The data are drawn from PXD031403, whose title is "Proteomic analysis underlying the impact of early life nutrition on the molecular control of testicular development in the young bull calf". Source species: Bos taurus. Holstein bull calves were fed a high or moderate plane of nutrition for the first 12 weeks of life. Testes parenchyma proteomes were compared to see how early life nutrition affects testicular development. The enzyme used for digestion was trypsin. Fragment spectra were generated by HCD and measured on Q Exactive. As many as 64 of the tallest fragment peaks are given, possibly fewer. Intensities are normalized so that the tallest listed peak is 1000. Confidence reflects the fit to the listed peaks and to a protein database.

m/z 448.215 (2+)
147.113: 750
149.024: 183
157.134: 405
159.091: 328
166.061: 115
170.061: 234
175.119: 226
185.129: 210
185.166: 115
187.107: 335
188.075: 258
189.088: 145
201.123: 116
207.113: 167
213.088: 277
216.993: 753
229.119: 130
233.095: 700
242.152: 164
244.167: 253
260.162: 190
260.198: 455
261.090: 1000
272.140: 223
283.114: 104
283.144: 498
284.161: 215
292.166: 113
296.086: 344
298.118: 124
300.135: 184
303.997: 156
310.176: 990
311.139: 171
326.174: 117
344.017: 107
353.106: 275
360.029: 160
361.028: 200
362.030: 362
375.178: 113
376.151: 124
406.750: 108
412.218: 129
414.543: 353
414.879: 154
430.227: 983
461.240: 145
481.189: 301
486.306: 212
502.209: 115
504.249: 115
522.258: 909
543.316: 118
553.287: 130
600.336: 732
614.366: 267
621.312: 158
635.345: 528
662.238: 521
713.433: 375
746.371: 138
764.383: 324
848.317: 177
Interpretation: MELPDYK [99%]
Cleavages seen: 5 of 6 | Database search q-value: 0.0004 | Residues the ladder does not order: P4-D5
Assigned peaks:
mz,ion
147.113,y(1)
233.095,a(2)
261.090,b(2)
292.166,y(2)-H2O
310.176,y(2)
326.174,internal LPD
376.151,internal PDY
504.249,y(4)-H2O
522.258,y(4)
635.345,y(5)
746.371,y(6)-H2O
764.383,y(6)